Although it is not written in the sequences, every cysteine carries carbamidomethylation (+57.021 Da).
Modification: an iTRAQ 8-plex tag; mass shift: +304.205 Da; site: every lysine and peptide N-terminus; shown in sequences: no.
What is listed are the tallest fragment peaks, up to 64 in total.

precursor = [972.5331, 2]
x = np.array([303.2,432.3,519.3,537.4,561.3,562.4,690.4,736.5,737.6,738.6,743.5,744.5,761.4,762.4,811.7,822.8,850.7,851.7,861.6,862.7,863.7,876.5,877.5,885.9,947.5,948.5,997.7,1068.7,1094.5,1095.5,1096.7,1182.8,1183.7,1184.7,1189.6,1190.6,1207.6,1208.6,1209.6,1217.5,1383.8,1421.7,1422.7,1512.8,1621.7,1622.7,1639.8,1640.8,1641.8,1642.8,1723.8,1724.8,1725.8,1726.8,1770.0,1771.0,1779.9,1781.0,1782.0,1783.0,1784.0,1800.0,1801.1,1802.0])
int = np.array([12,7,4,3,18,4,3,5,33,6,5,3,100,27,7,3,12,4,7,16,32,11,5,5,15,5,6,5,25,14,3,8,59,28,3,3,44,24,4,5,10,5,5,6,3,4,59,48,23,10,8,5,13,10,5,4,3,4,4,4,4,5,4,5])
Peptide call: KLFADAEEEQR 99%
Chemical formula: C71[13C]14H138N22[15N]2O27 | Explained intensity: 60% | Bond coverage: 10 of 10 | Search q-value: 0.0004 | Measured neutral mass: 1943.052 Da
Matched peaks:
| m/z | ion |
|---|---|
| 303.2 | y2 |
| 432.3 | y3 |
| 561.3 | y4 |
| 562.4 | y4 isotope |
| 690.4 | y5 |
| 737.6 | b1 |
| 738.6 | b1 isotope |
| 743.5 | y6-H2O |
| 761.4 | y6 |
| 762.4 | y6 isotope |
| 822.8 | a2 |
| 850.7 | b2 |
| 851.7 | b2 isotope |
| 876.5 | y7 |
| 877.5 | y7 isotope |
| 947.5 | y8 |
| 948.5 | y8 isotope |
| 997.7 | b3 |
| 1068.7 | b4 |
| 1094.5 | y9 |
| 1095.5 | y9 isotope |
| 1183.7 | b5 |
| 1184.7 | b5 isotope |
| 1189.6 | y10-H2O |
| 1207.6 | y10 |
| 1208.6 | y10 isotope |
| 1383.8 | b7 |
| 1512.8 | b8 |
| 1770.0 | b10 |
| 1771.0 | b10 isotope |

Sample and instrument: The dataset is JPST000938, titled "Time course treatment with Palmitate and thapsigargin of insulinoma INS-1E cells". The biological source of the sample is Rattus rattus. Recorded for this sample: material: INS-1E insulinoma cells; strain: INS-1E. The peptides result from digestion with trypsin. These are CID spectra acquired on LTQ Orbitrap Velos. Fragment masses are of low resolution, good to about 0.5 m/z.